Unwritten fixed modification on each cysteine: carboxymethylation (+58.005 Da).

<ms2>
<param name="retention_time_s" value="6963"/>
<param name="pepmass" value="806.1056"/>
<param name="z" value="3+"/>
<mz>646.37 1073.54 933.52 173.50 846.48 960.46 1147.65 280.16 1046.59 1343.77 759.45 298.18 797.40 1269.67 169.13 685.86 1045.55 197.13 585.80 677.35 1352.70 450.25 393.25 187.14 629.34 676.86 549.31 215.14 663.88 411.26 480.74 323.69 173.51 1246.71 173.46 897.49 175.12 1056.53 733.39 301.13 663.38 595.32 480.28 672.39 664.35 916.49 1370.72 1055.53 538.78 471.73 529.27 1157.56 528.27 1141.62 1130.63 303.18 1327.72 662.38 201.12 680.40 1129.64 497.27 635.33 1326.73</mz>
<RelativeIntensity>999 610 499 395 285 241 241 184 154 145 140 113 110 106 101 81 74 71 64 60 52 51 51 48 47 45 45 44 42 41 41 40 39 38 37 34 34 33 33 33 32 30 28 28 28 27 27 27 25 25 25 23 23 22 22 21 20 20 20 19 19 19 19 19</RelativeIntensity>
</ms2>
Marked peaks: internal PV-CO (169.13) | y1 (175.12) | internal TL-CO (187.14) | internal PV (197.13) | internal VT (201.12) | internal TL (215.14) | internal PVT-H2O (280.16) | internal PVT (298.18) | b2 (301.13) | y2 (303.18) | y5²⁺ (323.69) | internal LPVT (411.26) | y3 (450.25) | b8-H2O²⁺ (471.73) | b8²⁺ (480.74) | b9-H2O²⁺ (528.27) | y4 (549.31) | b10²⁺ (585.80) | y5-NH3 (629.34) | b11²⁺ (635.33) | y5 (646.37) | y12-H2O²⁺ (663.38) | y12-NH3²⁺ (663.88) | y12²⁺ (672.39) | b12-H2O²⁺ (676.86) | b12-NH3²⁺ (677.35) | b12²⁺ (685.86) | b13-H2O²⁺ (733.39) | y6 (759.45) | b7 (797.40) | y7 (846.48) | y8-NH3 (916.49) | y8 (933.52) | b8 (960.46) | a9 (1045.55) | y9 (1046.59) | b9-H2O (1055.53) | b9-NH3 (1056.53) | b9 (1073.54) | y10-H2O (1129.64) | y10-NH3 (1130.63) | y10 (1147.65) | y11 (1246.71) | b11 (1269.67) | y12-NH3 (1326.73) | y12 (1343.77) | b12-H2O (1352.70) | b12 (1370.72)
Candidate peptides:
#1 YHGPQTLYLPVTLSSIPVFQR: very strong
Mods: none | Precursor error: -0.0 ppm | Share of listed intensity explained: 87% | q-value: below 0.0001 | Order not shown by the fragments: Y1-H2, G3-L7

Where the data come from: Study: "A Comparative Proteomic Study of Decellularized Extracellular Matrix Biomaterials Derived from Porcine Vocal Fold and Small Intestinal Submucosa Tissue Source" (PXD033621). The analysed material came from Sus scrofa. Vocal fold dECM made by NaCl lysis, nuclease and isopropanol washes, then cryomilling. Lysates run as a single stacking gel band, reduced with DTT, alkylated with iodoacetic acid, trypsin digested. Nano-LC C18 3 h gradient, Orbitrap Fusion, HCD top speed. Sample conditions: material: vocal fold; treatment: decellularized. Protein cleavage by trypsin. Spectra from Orbitrap Fusion.